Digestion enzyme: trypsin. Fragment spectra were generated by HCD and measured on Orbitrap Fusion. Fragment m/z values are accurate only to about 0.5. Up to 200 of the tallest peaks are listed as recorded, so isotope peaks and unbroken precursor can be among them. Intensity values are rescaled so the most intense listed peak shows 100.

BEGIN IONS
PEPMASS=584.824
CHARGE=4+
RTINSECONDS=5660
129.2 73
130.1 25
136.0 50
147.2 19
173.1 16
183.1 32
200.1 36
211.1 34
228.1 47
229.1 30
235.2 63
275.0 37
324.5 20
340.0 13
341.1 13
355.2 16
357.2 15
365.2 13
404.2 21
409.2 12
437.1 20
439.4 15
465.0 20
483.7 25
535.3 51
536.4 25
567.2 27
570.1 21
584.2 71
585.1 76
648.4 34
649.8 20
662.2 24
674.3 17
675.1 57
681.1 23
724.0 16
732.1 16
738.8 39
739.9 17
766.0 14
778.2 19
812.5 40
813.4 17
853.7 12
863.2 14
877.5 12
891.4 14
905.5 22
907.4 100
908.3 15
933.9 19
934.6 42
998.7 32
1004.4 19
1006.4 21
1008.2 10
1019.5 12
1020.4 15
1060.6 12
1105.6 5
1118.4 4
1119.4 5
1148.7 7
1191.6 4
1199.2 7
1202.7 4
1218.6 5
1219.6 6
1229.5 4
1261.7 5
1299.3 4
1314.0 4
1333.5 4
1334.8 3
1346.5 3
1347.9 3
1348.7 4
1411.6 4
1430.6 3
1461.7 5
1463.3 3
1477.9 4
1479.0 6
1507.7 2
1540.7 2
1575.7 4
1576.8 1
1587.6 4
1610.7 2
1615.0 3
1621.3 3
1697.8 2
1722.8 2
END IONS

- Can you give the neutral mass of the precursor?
  Subtract 1.00728 from the m/z and multiply the result by 4: 2335.267 Da.

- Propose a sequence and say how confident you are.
  LNLENEFESLKEELIFLKK (99%)

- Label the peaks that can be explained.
  147.2  y1
275.0  y2
535.3  y4
648.4  y5
1019.5  y8
1347.9  y11
674.3  y11++
738.8  y12++
812.5  y13++
933.9  y15++
998.7  y16++
228.1  b2
357.2  b6++
724.0  b12++
1575.7  b13
567.2  b5-NH3
200.1  a2
536.4  y4 iso1
1576.8  b13 iso1

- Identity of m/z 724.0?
  m/z 724.0 is labelled b12++, which refers to the first 12 residues (LNLENEFESLKE), charge 2+.

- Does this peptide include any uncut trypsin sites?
  2 missed: after K11 and K18.